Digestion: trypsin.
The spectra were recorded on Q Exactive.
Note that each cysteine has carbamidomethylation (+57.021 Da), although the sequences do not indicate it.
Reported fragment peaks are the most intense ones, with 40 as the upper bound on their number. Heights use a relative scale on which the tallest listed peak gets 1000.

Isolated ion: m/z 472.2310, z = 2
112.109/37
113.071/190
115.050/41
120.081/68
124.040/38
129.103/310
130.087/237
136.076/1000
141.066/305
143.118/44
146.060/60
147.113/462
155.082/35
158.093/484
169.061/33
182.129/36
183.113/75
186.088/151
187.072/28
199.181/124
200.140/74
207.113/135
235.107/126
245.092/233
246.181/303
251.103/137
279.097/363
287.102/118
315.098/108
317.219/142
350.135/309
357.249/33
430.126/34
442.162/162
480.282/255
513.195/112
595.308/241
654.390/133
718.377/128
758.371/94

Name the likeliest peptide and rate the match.
NAYDYAVK
Estimated confidence: near certain, 99%

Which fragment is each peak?
m/z 129.103: y1-H2O
m/z 130.087: y1-NH3
m/z 136.076: immonium Y
m/z 147.113: y1
m/z 158.093: a2
m/z 169.061: b2-NH3
m/z 186.088: b2
m/z 207.113: internal AY-CO
m/z 235.107: internal AY
m/z 246.181: y2
m/z 251.103: internal YD-CO
m/z 279.097: internal YD
m/z 317.219: y3
m/z 350.135: internal AYD
m/z 442.162: internal YDY
m/z 480.282: y4
m/z 513.195: internal AYDY
m/z 595.308: y5
m/z 758.371: y6

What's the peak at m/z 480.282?
The peak at m/z 480.282 comes from y4, that is, the last 4 residues (YAVK), charge 1+.